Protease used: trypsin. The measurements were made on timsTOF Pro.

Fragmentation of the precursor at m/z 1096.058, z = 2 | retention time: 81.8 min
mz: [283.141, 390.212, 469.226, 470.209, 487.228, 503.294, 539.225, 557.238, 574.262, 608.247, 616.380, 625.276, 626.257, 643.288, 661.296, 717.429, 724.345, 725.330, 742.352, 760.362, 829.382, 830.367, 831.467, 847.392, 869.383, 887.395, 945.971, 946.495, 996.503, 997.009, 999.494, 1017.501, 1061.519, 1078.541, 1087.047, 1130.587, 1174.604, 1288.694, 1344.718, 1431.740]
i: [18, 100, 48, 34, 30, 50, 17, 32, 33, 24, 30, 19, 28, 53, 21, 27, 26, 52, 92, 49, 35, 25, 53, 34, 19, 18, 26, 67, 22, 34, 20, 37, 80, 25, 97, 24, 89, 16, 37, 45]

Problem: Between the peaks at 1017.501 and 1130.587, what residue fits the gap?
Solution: The step is 113.086; leucine or isoleucine (L/I) has residue mass 113.084 and matches it.

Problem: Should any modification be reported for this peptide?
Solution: None to report.

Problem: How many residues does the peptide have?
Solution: It contains 22 residues.

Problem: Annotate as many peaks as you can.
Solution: y4 (390.212); precursor-18(2+) (1087.047); b7-18 (742.352); y12 (1174.604); y11 (1061.519); y10 (946.495); b6-18 (643.288); y9 (831.467); y5 (503.294); b7 (760.362); b4-18 (469.226); y15 (1431.740); b10 (1017.501); y14 (1344.718); b8-18 (829.382); b8 (847.392); b4-17 (470.209); y20(2+) 13C (997.009); b5 (574.262); b5-17 (557.238); y6 (616.380); b4 (487.228); y7 (717.429); y19(2+) (945.971); b8-17 (830.367); b11 (1130.587); y20(2+) (996.503); b6 (661.296); b10-18 (999.494); b9-17 (887.395); b3-18 (283.141)

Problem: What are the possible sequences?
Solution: QATWSSVSGILDDGGTIIGSAR (prob. 0.99)

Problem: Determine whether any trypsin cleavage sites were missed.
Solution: There are none.